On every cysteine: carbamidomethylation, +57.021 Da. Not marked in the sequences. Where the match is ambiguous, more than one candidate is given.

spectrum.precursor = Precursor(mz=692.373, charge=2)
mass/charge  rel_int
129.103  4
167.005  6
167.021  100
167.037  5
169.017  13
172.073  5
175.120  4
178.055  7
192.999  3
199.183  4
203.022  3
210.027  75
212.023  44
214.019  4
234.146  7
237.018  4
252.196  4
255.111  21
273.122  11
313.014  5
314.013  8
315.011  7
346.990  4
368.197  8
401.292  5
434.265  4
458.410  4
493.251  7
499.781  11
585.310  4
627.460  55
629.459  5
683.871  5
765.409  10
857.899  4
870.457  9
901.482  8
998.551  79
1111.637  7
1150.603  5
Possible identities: {"NGTLPWLRPDSK": "fairly high"}
Elemental formula: C62H98N18O18 | Monoisotopic mass: 1382.7306 Da | Share of listed intensity explained: 31% | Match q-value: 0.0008 | Protein match: S-adenosylmethionine synthase isoform type-2 (MAT2A, P31153) | Residues: 170-181 | Species: Homo sapiens | Neutral mass: 1382.731 Da | Order taken from the database: N1-G2, P5-D10, S11-K12
Fragment ions:
  129.103 y1-H2O
  172.073 b2
  234.146 y2
  255.111 b3-H2O
  273.122 b3
  368.197 b4-H2O
  499.781 y8²⁺
  585.310 y5-NH3
  683.871 prec-NH3²⁺
  765.409 b7-NH3
  998.551 y8
  1111.637 y9
  1150.603 b10

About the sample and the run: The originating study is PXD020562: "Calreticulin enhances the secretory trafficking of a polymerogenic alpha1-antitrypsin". The sample analysed here came from Homo sapiens. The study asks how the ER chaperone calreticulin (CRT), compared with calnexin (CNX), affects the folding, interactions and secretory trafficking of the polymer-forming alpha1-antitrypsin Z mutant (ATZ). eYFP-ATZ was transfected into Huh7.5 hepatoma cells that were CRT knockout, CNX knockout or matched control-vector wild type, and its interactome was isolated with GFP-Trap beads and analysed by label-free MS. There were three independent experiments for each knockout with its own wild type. The sample: strain: Huh7.5; material: hepatoma cells; treatment: transfected with eYFP-ATZ; extract: GFP-Trap pull-down of eYFP-ATZ. Enzyme used for proteolysis: trypsin. Which fragmentation method? HCD.